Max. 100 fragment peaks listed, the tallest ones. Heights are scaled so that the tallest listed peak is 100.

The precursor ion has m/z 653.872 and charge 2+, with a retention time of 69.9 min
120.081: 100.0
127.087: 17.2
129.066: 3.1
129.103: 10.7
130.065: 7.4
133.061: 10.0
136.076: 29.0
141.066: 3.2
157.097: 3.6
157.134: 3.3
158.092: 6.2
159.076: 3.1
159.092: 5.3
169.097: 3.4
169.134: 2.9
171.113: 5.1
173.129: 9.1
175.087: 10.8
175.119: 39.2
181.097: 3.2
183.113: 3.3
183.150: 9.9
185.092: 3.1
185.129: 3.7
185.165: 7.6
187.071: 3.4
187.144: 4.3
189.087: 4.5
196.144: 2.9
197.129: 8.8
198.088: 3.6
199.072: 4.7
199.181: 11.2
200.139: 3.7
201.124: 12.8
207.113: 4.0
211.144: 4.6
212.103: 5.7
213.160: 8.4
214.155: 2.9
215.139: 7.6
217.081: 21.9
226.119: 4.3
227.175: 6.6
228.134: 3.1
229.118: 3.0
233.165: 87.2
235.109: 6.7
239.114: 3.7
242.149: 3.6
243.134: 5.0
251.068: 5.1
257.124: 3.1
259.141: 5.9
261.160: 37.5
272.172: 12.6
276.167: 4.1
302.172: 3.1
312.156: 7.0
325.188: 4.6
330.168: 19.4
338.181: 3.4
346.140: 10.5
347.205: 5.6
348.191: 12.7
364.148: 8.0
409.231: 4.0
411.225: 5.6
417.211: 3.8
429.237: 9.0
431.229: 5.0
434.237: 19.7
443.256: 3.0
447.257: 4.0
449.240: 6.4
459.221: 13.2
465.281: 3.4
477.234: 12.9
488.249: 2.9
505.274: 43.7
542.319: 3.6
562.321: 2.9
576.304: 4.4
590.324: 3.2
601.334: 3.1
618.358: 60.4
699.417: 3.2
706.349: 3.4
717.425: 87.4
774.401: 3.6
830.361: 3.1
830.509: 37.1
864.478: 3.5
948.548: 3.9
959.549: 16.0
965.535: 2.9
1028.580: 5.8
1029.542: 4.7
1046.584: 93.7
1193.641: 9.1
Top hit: LFSEIVLASATR
Conf.: 0.99
Modified residues: none
Molecular formula: C59H99N15O18
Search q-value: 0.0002
From protein: AP complex subunit beta (PTSG_04634, F2U800)
Position in protein: 48-59
Taxon: Salpingoeca rosetta
Precursor neutral mass: 1305.729 Da
Stretches of unproven order: none
What each peak is:
120.081 → imm. F
1046.584 → y10
717.425 → y7
233.165 → a2
618.358 → y6
505.274 → y5
175.119 → y1
261.160 → b2
830.509 → y8
217.081 → SE internal
434.237 → y4
330.168 → SEI internal
959.549 → y9
459.221 → b4-H2O
477.234 → b4
348.191 → b3
346.140 → FSE-H2O internal
1193.641 → y11
429.237 → SEIV internal
213.160 → IV internal
364.148 → FSE internal
185.165 → IV-CO internal
215.139 → EI-CO internal
312.156 → SEI-H2O internal
235.109 → FS internal
449.240 → a4
158.092 → y1-NH3
259.141 → y2-NH3
1028.580 → y10-H2O
347.205 → y3
243.134 → EI internal
199.072 → SE-H2O internal
189.087 → SE-CO internal
276.167 → y2
207.113 → FS-CO internal
417.211 → y4-NH3
185.129 → LA internal
157.134 → LA-CO internal
590.324 → b5
699.417 → y7-H2O
141.066 → AS-H2O internal
159.076 → AS internal
601.334 → y6-NH3
562.321 → a5
488.249 → y5-NH3

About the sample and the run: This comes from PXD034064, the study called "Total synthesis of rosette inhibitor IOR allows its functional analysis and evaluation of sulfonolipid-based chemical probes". The proteins were cleaved with trypsin.